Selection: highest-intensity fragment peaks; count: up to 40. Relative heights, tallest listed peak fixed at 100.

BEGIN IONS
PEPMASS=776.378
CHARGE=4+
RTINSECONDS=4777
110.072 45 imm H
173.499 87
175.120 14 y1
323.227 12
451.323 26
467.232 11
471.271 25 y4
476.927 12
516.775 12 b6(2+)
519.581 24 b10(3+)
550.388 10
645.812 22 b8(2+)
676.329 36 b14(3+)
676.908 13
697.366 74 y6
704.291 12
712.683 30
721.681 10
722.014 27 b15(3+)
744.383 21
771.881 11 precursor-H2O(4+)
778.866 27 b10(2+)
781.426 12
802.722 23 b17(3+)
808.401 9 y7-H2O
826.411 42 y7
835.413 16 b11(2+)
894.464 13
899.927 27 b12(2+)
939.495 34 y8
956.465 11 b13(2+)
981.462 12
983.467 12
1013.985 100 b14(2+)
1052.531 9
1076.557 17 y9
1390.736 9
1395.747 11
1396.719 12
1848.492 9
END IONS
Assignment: [TMTpro]-ETPREDEEHELELDHLEPEPQAR (very high)
Mods: a TMTpro tag on the N-terminus
Formula: C125[13C]7H205N35[15N]2O49
Calculated monoisotopic mass: 3101.4862 Da
Matched intensity: 63%
Cleavages seen: 12 of 22
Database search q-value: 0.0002
From protein: Piezo-type mechanosensitive ion channel component 1 (Piezo1, E2JF22)
Taxon: Mus musculus
Measured neutral mass: 3101.483 Da

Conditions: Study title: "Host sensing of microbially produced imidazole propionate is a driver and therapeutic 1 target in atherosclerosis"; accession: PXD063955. The biological source of the sample is Mus musculus. enzyme=trypsin. The spectra come from Orbitrap Fusion, and fragmentation was by HCD.